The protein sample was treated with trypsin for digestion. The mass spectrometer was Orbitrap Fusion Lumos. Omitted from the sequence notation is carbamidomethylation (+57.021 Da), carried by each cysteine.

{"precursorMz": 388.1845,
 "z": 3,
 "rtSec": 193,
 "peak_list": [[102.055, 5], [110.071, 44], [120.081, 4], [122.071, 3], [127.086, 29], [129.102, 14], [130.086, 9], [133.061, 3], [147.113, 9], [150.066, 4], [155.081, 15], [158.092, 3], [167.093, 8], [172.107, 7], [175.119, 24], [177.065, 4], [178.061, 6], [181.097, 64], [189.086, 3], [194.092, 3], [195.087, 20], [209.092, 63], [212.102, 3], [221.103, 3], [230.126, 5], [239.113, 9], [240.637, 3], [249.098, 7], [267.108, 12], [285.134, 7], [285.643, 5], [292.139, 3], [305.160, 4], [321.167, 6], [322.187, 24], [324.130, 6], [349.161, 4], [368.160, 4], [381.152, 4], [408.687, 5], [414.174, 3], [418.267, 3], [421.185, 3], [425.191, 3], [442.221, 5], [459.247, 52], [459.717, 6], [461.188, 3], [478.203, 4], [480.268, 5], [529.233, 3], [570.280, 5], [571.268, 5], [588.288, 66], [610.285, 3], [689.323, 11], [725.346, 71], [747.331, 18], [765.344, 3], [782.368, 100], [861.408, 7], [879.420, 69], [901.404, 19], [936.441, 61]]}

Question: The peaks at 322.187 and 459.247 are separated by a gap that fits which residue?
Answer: gap=137.060; residue=histidine (H); residue mass=137.059

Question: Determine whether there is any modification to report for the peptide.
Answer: No, none to report.

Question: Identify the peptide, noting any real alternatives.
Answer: EPGPGHEHFR, 99%

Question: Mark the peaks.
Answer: a1 102.055; immonium H 110.071; immonium F 120.081; PG-CO internal 127.086; PG internal 155.081; y1-NH3 158.092; GH-CO internal 167.093; y1 175.119; GH internal 195.087; b2-H2O 209.092; GPG internal 212.102; y3 2+ 230.126; HE-CO internal 239.113; HE-H2O internal 249.098; HE internal 267.108; HF internal 285.134; y4-H2O 2+ 285.643; PGH internal 292.139; y2-NH3 305.160; y2 322.187; GHE internal 324.130; GPGH internal 349.161; EHF internal 414.174; b8 2+ 421.185; y3-NH3 442.221; y3 459.247; y8-H2O 2+ 459.717; GHEH internal 461.188; y4-H2O 570.280; y4 588.288; y5 725.346; y6-NH3 765.344; y6 782.368; y7-H2O 861.408; y7 879.420; y8 936.441

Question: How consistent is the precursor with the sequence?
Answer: Since the calculated m/z is 388.1845, the error works out to +0.1 ppm.

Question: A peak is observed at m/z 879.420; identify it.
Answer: Identity of m/z 879.420: y7 - the last 7 residues (PGHEHFR), charge 1+.

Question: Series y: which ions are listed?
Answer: y1, y2, y3, y4, y5, y6, y7 and y8.